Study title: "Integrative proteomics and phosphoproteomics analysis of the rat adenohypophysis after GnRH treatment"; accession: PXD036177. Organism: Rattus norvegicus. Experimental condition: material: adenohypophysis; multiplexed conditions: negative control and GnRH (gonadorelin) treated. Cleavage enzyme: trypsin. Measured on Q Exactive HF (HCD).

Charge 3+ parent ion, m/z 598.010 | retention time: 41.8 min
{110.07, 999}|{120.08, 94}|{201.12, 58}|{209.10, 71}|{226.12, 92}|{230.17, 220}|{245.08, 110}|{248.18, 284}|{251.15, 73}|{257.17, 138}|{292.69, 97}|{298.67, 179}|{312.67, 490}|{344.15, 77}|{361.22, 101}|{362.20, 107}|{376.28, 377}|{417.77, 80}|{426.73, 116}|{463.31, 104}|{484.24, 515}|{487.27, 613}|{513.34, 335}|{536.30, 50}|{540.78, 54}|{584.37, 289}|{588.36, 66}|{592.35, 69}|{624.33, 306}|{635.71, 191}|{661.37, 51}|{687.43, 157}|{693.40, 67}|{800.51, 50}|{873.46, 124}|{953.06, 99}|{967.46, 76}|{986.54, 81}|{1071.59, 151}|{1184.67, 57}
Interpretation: [TMT6plex]-LQASDELLTESK[TMT6plex] 90%
Mods: a TMT 6/10/11-plex tag on the N-terminus and a TMT 6/10/11-plex tag on K12
Elemental formula: C72[13C]8H136N16[15N]2O27
Cleavages seen: 7 of 11
Observed mass: 1791.008 Da
Explained peaks: 230.17: whole tag, 376.28: y1+, 463.31: y2+, 592.35: y3+, 661.37: y10++, 693.40: y4+, 873.46: b6+, 986.54: b7+